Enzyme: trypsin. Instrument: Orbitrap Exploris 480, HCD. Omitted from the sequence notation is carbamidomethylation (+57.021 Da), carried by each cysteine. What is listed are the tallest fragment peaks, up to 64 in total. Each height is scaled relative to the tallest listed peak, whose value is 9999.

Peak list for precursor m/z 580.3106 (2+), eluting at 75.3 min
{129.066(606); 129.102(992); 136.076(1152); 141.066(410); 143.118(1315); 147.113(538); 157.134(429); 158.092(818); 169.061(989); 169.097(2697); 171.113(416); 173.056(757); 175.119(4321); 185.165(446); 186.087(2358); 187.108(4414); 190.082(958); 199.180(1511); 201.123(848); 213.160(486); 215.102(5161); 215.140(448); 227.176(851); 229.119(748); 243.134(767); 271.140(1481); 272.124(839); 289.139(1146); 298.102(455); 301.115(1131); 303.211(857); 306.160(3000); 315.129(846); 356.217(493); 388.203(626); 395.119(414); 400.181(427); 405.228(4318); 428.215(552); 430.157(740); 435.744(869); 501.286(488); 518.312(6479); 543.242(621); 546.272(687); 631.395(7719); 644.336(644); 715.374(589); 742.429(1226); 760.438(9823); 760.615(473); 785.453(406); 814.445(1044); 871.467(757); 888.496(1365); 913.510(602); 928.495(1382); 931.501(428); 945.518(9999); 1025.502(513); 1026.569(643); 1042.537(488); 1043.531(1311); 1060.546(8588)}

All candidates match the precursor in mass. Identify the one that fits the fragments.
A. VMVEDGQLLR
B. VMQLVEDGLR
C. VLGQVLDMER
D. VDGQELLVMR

Selected: D, VDGQELLVMR. Ion types: b and y; matched: 2 for A, 2 for B, 3 for C and 12 for D.

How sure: 99%
Fragment matches:
175.119,y1 +R
306.160,y2 +M
405.228,y3 +V
518.312,y4 +L
631.395,y5 +L
760.438,y6 +E
888.496,y7 +Q
945.518,y8 +G
1060.546,y9 +D
215.102,b2 +VD
272.124,b3 +G
400.181,b4 +Q
158.092,y1-NH3
388.203,y3-NH3
501.286,y4-NH3
742.429,y6-H2O
871.467,y7-NH3
435.744,y7-H2O(2+)
928.495,y8-NH3
1042.537,y9-H2O
187.108,a2
173.056,int(DG)
185.165,int(LV-CO)
186.087,int(GQ)
199.180,int(LL-CO)
213.160,int(LV)
215.140,int(EL-CO)
227.176,int(LL)
243.134,int(EL)
301.115,int(DGQ)
315.129,int(GQE)
356.217,int(ELL)
428.215,int(GQEL)
430.157,int(DGQE)